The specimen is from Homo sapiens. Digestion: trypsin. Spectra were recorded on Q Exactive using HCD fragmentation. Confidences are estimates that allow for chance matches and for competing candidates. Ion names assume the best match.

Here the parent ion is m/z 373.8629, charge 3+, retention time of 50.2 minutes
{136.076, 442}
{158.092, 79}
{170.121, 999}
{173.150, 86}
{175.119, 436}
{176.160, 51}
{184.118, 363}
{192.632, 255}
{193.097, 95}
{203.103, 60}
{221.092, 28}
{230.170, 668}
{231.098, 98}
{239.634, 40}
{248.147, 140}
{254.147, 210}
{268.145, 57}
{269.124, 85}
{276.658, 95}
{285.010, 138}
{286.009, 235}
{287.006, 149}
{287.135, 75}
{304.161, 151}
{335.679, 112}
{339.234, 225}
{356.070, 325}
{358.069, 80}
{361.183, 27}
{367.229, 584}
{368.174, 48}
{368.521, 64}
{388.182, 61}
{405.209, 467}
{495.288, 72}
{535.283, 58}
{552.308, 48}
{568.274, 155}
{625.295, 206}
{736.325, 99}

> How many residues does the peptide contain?
Residue count: 7.

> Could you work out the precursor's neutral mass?
From (m/z − 1.00728) × 3 we get 1118.567 Da.

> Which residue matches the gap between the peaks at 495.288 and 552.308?
Gap 57.020: glycine (G), residue mass 57.021.

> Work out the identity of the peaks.
175.119  y1 +R
304.161  y2 +E
405.209  y3 +T
568.274  y4 +Y
625.295  y5 +G
367.229  b1 +(+229.16)-H
184.118  b1²⁺
495.288  b2 +Q
248.147  b2²⁺
552.308  b3 +G
276.658  b3²⁺
158.092  y1-NH3
287.135  y2-NH3
388.182  y3-NH3
736.325  y6-NH3
368.174  y6-H2O²⁺
239.634  b2-NH3²⁺
535.283  b3-NH3
268.145  b3-NH3²⁺
339.234  a1
193.097  internal GY-CO
203.103  internal TE-CO
221.092  internal GY
231.098  internal TE
136.076  imm. Y
230.170  tag ion

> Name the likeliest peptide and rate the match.
1. (+229.16)-HQGYTER - high, 99%

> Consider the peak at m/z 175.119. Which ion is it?
Peak at m/z 175.119, assigned y1: the last residue (R), charge 1+.

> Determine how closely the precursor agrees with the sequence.
Expected m/z 373.8630; deviation -0.3 ppm.

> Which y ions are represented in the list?
y1, y2, y3, y4 and y5.